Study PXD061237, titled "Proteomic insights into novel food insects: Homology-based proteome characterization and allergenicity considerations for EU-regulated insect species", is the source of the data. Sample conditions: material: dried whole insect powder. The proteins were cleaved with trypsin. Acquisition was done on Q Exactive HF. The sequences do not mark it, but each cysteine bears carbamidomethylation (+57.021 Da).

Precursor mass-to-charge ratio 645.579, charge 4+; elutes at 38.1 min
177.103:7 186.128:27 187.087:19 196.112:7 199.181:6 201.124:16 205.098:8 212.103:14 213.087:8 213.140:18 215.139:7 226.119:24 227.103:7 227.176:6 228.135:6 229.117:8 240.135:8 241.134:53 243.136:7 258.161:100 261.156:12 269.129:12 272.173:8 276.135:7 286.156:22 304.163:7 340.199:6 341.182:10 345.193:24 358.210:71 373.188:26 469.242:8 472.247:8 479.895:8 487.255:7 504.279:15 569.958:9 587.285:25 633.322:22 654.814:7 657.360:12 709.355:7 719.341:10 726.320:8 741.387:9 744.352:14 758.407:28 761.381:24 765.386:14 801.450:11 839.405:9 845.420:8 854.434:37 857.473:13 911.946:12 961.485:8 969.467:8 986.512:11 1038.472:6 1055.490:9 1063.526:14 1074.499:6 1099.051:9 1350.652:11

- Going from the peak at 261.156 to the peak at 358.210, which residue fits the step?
  With a residue mass of 97.053, proline (P) matches the gap of 97.054.

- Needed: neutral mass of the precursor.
  Mass (neutral) 2578.287 Da, computed as (m/z − 1.00728) × 4.

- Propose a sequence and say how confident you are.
  WVPAGFIDPDKTEHEVTGLEPNK
Estimated confidence: 99%
Not ruled out: none

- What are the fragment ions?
  - 261.156: y2
- 358.210: y3
- 487.255: y4
- 657.360: y6
- 758.407: y7
- 857.473: y8
- 986.512: y9
- 741.387: y13^2
- 961.485: y17^2
- 1063.526: y19^2
- 709.355: y19^3
- 1099.051: y20^2
- 765.386: y21^3
- 286.156: b2
- 340.199: y3-H2O
- 341.182: y3-NH3
- 469.242: y4-H2O
- 258.161: a2
- 226.119: int PAG
- 276.135: int AGF
- 373.188: int PAGF

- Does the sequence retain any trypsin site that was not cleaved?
  n = 1; after K11.

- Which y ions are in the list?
  y2, y3, y4, y6, y7, y8, y9, y13, y17, y19, y20 and y21.